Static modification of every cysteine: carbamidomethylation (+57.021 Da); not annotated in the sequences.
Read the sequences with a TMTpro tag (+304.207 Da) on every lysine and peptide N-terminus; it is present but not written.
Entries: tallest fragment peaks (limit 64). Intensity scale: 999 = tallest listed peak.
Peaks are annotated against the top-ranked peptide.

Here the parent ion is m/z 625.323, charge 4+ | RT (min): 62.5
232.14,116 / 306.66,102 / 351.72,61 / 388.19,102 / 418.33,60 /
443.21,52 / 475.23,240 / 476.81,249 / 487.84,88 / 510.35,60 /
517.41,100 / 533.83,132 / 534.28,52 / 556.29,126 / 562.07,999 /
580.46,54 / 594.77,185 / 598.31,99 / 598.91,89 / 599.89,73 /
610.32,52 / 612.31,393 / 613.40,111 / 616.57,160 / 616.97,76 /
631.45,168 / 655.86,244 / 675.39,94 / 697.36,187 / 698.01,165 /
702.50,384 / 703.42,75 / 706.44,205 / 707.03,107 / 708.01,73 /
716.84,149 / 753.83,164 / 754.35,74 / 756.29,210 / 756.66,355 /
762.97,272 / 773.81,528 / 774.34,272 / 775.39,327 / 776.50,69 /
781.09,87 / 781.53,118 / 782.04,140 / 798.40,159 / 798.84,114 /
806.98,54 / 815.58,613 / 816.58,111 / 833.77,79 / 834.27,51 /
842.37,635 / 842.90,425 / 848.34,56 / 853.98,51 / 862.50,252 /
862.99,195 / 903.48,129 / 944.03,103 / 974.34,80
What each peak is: 232.14: y2, 306.66: y5(2+), 388.19: y6(2+), 418.33: b1, 475.23: y4, 476.81: b6(2+), 487.84: y8(2+), 517.41: b2, 533.83: b7(2+), 562.07: y14(3+), 594.77: y10(2+), 598.31: b8(2+), 612.31: y5, 631.45: b3, 655.86: b9(2+), 702.50: b4, 703.42: b4 13C, 706.44: b10(2+), 716.84: y12(2+), 756.66: b17(3+), 762.97: b11(2+), 773.81: y13(2+), 775.39: y6, 776.50: y6 13C, 798.40: b12(2+), 815.58: b5, 816.58: b5 13C, 842.37: y14(2+), 862.50: b13(2+), 903.48: y7, 944.03: b14(2+), 974.34: y8
Proposed sequence: LVNAIHNEDTLAQYHNEGR (99%)
Chemical formula: C101[13C]7H169N31[15N]2O35; Calculated monoisotopic mass: 2497.2634 Da; Explained intensity: 68%; Cleavages seen: 16 of 18; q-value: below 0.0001; Taxon: Streptomyces formicae; Measured neutral mass: 2497.263 Da; Stretches of unproven order: N16-E17, G18-R19

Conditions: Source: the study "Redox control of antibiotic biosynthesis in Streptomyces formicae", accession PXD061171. The sample was obtained from Streptomyces formicae. Conditions of this sample: material: whole-cell biomass; medium: SFM agar; time: 5 days growth. Proteolysis: trypsin. Instrument used: Orbitrap Eclipse. Fragmentation used: CID. Fragment masses are of low resolution, good to about 0.5 m/z.